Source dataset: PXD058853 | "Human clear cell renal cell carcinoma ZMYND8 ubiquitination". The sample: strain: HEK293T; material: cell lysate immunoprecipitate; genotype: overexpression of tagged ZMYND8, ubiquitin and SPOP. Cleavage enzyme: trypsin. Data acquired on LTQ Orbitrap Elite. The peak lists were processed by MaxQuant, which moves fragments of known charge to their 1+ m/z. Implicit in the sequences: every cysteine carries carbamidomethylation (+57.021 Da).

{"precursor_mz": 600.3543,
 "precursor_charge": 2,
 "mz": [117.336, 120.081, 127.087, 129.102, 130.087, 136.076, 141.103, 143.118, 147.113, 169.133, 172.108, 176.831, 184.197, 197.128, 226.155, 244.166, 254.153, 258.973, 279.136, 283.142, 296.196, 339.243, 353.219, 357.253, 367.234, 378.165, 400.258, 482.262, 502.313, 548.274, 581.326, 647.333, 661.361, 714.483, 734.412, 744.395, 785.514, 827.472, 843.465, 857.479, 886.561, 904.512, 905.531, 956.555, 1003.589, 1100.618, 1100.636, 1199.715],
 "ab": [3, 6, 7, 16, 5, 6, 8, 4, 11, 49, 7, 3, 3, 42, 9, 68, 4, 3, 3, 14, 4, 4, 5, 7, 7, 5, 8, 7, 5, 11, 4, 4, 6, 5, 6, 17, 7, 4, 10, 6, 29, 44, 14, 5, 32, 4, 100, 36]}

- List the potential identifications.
  VPVGIDYVIPK, confident

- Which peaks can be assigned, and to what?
  y1-H2O (129.102), y1-NH3 (130.087), Y immonium (136.076), y1 (147.113), a2 (169.133), b2 (197.128), y2-H2O (226.155), y2 (244.166), internal PVG (254.153), b3 (296.196), b4 (353.219), y3 (357.253), internal PVGI (367.234), internal DYV (378.165), internal PVGID (482.262), b6 (581.326), y6 (734.412), b7 (744.395), b8 (843.465), y8 (904.512), b9 (956.555), y9 (1003.589), y10 (1100.636), precursor (1199.715)